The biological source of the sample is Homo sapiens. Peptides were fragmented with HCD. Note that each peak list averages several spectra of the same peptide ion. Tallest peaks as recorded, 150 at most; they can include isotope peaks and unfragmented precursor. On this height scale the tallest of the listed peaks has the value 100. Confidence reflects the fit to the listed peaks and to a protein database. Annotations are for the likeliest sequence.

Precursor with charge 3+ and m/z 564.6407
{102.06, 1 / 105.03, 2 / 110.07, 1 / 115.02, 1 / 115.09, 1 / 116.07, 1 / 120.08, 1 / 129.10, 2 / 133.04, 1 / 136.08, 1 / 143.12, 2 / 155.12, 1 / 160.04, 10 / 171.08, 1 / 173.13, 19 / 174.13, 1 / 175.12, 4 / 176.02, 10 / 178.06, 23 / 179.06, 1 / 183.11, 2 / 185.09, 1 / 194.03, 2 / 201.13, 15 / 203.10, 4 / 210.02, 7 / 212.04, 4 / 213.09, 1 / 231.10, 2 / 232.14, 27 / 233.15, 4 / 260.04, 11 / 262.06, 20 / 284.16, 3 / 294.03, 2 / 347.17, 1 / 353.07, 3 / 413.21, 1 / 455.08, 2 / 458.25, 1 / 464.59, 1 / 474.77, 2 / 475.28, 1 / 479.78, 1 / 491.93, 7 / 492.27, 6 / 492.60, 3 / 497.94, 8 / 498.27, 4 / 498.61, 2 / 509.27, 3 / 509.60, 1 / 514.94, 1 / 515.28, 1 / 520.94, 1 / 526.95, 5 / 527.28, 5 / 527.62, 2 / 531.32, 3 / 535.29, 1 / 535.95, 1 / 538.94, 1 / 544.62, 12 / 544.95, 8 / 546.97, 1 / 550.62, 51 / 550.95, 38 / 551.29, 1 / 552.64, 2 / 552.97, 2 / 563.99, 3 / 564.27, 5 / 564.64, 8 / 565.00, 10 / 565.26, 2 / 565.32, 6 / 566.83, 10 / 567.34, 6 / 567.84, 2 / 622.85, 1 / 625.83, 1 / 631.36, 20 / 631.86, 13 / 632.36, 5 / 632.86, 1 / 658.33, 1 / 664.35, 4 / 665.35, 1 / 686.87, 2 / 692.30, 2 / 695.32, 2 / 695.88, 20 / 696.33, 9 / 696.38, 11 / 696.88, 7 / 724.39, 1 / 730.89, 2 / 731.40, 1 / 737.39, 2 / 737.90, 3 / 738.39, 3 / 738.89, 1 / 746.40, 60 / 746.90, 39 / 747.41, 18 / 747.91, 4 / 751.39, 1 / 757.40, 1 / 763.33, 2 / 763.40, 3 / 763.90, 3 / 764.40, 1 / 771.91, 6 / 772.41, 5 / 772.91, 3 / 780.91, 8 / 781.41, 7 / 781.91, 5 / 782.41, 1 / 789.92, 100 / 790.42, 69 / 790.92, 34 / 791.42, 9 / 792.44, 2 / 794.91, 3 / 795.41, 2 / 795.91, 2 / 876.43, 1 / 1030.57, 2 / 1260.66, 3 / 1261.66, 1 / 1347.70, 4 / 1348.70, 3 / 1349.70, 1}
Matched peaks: [(175.12, "y1+"), (232.14, "y2+"), (347.17, "y3+"), (664.35, "y6+"), (792.44, "y7+"), (474.77, "y8++"), (531.32, "y9++"), (566.83, "y10++"), (631.36, "y11++"), (695.88, "y12++"), (746.40, "y13++"), (497.94, "y13+++"), (789.92, "y14++"), (526.95, "y14+++"), (201.13, "b2+"), (730.89, "b13++"), (622.85, "y11-NH3++"), (686.87, "y12-H2O++"), (737.39, "y13-H2O++"), (737.90, "y13-NH3++"), (780.91, "y14-H2O++"), (183.11, "b2-H2O+"), (284.16, "b3-H2O+"), (413.21, "b4-H2O+"), (173.13, "a2+"), (564.64, "parent+++"), (203.10, "internal-TE-CO"), (213.09, "internal-TE-H2O"), (231.10, "internal-TE"), (102.06, "E immonium"), (120.08, "F immonium"), (174.13, "a2+ isotope"), (233.15, "y2+ isotope"), (475.28, "y8++ isotope"), (498.27, "y13+++ isotope"), (498.61, "y13+++ 2nd isotope"), (527.28, "y14+++ isotope"), (527.62, "y14+++ 2nd isotope"), (567.34, "y10++ isotope"), (567.84, "y10++ 2nd isotope"), (631.86, "y11++ isotope"), (632.36, "y11++ 2nd isotope"), (632.86, "y11++ 3rd isotope"), (665.35, "y6+ isotope"), (696.38, "y12++ isotope"), (696.88, "y12++ 2nd isotope"), (731.40, "b13++ isotope"), (738.39, "y13-NH3++ isotope"), (738.89, "y13-NH3++ 2nd isotope"), (746.90, "y13++ isotope"), (747.41, "y13++ 2nd isotope"), (747.91, "y13++ 3rd isotope"), (781.41, "y14-H2O++ isotope"), (781.91, "y14-H2O++ 2nd isotope"), (782.41, "y14-H2O++ 3rd isotope"), (790.42, "y14++ isotope"), (790.92, "y14++ 2nd isotope"), (791.42, "y14++ 3rd isotope")]
Likeliest peptide: ISTEEAIRKGFIDGR
Probability: 99%
Competing matches: n/a
Molecular formula: C73H122N22O24 | Calculated monoisotopic mass: 1690.9002 Da | Share of listed intensity explained: 64% | Bond coverage: 12 of 14 | Source protein: Desmoplakin (DSP, P15924) | Order not shown by the fragments: G10-I12